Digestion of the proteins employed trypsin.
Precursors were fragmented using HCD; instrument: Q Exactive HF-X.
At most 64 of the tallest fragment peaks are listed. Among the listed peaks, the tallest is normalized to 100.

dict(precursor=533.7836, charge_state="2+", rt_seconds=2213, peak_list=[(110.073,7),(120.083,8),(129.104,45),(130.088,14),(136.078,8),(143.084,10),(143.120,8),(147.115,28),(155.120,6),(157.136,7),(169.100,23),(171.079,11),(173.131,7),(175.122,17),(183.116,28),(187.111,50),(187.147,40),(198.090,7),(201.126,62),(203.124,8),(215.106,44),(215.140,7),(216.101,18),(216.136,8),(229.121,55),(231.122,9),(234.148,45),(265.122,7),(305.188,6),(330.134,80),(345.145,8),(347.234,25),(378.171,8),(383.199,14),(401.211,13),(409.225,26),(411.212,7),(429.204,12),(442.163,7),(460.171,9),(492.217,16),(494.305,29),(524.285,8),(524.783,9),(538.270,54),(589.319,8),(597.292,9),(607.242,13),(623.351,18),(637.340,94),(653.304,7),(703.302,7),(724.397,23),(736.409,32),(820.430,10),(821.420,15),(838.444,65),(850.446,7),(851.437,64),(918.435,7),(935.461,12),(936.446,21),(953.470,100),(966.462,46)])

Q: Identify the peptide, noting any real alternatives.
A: IDNTEFISK - confident

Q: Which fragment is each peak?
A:
147.115 y1
234.148 y2
347.234 y3
494.305 y4
623.351 y5
724.397 y6
838.444 y7
953.470 y8
229.121 b2
129.104 y1-H2O
130.088 y1-NH3
216.136 y2-H2O
820.430 y7-H2O
821.420 y7-NH3
411.212 y7-NH3 2+
935.461 y8-H2O
936.446 y8-NH3
703.302 b6-NH3
201.126 a2
345.145 NTE internal
378.171 TEF internal
460.171 DNTE internal
492.217 NTEF internal
120.083 F immonium
Probable second peptide in the scan: VDDVVEAYR (2+), giving y1 175.122, b2 215.106, b3 330.134, y3 409.225, b4 429.204, y4 538.270, y5 637.340, y6 736.409, y7 851.437, y8 966.462